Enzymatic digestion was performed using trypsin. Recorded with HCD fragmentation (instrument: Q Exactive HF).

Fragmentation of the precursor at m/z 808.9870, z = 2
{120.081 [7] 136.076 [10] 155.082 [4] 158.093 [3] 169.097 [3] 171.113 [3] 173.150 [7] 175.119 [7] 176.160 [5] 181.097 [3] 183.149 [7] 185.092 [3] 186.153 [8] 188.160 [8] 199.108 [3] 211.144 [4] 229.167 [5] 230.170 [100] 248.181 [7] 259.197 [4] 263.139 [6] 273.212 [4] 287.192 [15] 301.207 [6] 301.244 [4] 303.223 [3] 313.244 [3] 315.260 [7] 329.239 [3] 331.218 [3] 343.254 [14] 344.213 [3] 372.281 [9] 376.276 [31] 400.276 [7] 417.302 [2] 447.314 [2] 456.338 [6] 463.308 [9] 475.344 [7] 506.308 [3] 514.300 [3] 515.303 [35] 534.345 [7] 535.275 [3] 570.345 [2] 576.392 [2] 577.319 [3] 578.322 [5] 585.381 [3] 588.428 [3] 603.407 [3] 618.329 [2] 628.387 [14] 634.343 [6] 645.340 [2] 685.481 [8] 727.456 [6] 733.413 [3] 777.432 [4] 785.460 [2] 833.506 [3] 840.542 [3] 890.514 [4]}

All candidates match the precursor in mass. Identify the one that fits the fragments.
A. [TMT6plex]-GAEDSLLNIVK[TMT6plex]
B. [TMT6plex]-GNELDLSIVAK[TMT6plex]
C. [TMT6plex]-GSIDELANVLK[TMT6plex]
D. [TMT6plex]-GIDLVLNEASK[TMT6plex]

Candidate D. For the b and y ions, the match counts are 4 for A, 3 for B, 3 for C and 11 for D.

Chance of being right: 99%
Ion assignments: y1 +K[TMT6plex] at 376.28, y2 +S at 463.31, y3 +A at 534.35, y5 +NE at 777.43, y6 +L at 890.51, b1 +[TMT6plex]-G at 287.19, b2 +I at 400.28, b3 +D at 515.30, b4 +L at 628.39, b5 +V at 727.46, b6 +L at 840.54, a1 at 259.20, a2 at 372.28, cleaved tag at 230.17